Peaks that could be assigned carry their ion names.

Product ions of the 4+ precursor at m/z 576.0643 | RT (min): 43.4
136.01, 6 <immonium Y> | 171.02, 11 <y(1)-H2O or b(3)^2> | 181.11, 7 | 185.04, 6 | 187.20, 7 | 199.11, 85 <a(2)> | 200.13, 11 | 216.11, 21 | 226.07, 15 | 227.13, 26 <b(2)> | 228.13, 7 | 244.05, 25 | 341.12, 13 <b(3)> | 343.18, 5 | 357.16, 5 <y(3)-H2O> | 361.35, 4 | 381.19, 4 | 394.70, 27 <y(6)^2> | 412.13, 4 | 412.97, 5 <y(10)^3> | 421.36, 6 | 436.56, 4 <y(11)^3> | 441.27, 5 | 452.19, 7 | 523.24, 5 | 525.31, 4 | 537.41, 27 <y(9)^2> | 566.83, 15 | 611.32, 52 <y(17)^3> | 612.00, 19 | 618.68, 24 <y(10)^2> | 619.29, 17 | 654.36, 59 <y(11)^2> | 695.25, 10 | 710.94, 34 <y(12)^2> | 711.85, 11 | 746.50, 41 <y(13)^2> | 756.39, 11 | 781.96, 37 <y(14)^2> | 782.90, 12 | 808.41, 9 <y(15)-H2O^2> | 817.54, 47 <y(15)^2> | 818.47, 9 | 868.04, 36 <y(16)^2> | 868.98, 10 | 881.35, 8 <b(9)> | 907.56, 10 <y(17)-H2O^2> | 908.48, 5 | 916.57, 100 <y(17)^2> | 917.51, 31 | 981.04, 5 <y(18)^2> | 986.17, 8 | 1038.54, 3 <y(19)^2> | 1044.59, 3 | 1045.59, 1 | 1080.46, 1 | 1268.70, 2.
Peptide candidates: {"IINEPTAAAIAYGLDKREGEK(me3)": "50%", "IINEPTAAAIAYGLDK(me3)REGEK": "20%"}
Localization is not certain.

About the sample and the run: Cleaved with trypsin. Tandem mass spectra were obtained on Orbitrap Fusion by means of HCD fragmentation. The fragment scans are low resolution (about ±0.5 m/z).